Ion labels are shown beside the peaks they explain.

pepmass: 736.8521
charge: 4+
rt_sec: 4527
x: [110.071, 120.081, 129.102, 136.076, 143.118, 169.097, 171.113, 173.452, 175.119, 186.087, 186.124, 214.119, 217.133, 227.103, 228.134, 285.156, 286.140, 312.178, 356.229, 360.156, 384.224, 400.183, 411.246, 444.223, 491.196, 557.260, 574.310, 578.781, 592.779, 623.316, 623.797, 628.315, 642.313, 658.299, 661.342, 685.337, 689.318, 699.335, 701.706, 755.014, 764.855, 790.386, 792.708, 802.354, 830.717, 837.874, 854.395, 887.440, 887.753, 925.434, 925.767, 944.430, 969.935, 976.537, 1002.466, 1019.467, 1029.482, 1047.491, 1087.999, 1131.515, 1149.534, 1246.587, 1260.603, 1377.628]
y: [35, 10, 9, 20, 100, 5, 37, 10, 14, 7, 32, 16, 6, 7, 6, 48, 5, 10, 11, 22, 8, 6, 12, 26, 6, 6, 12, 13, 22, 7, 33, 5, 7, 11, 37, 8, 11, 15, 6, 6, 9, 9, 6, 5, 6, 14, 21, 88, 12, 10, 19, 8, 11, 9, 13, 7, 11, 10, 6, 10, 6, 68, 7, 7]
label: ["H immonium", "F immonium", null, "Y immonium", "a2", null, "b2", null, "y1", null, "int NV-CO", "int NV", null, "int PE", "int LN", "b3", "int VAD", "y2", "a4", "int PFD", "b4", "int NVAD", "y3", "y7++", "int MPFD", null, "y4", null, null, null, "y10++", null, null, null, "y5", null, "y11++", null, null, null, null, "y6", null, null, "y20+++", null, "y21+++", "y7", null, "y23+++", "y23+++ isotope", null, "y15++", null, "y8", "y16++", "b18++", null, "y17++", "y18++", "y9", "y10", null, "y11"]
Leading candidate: GLNVADISHVFNYHMPFDPESYVHR, 0.99
Mass error: +1.0 ppm | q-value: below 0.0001 | Species: Sulfurospirillum multivorans | Observed mass: 2943.379 Da

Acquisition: Organisms in this study: Sulfurospirillum multivorans and Sulfurospirillum cavolei NBRC 109482. Recorded for this sample: material: cells; extract: crude extract, short SDS gel cleanup. Proteolysis: trypsin. Which instrument and fragmentation? Orbitrap Fusion and HCD.